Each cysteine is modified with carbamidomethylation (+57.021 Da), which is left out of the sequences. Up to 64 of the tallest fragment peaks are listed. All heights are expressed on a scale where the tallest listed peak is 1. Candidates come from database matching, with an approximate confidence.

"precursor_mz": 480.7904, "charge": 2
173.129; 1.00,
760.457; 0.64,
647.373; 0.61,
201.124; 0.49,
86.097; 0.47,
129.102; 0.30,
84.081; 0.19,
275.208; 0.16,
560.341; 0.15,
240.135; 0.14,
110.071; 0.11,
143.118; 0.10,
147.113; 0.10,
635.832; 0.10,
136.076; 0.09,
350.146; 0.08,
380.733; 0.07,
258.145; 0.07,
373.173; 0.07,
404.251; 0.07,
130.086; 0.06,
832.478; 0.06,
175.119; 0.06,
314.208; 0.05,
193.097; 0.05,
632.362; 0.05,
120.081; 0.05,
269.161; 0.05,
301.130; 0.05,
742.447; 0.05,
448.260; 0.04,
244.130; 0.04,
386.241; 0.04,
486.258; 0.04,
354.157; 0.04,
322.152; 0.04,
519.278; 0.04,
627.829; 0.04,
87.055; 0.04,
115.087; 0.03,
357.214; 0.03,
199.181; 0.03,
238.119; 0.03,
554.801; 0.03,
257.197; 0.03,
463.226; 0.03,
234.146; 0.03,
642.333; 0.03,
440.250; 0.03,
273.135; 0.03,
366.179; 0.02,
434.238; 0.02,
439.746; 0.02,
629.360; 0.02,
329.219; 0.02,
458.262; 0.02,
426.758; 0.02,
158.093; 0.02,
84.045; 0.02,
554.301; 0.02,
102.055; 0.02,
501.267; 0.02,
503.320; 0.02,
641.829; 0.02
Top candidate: SILKGLN[Deamidated]SK (near certain)
PTMs: deamidation on N7 | Precursor error: +1.1 ppm | Bond coverage: 5 of 8 | Stretches of unproven order: S1-I2, G5-N7
Fragment ions: 147.113 is y1 | 234.146 is y2 | 519.278 is y5 | 647.373 is y6 | 760.457 is y7 | 380.733 is y7(2+) | 201.124 is b2 | 314.208 is b3 | 129.102 is y1-18 | 130.086 is y1-17 | 501.267 is y5-18 | 629.360 is y6-18 | 742.447 is y7-18 | 173.129 is a2 | 373.173 is internal-GLN[Deamidated]S | 84.081 is immonium K-17 | 86.097 is immonium L/I

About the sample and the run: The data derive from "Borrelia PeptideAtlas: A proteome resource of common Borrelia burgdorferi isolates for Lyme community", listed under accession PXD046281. Taxonomy: Borreliella burgdorferi. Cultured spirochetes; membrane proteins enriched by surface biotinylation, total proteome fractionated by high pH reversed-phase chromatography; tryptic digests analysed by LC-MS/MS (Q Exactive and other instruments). Sample details: run type: fraction series; strain: B31-5A4; extract: total proteome, high pH reversed-phase fractionation; fraction: fraction 3.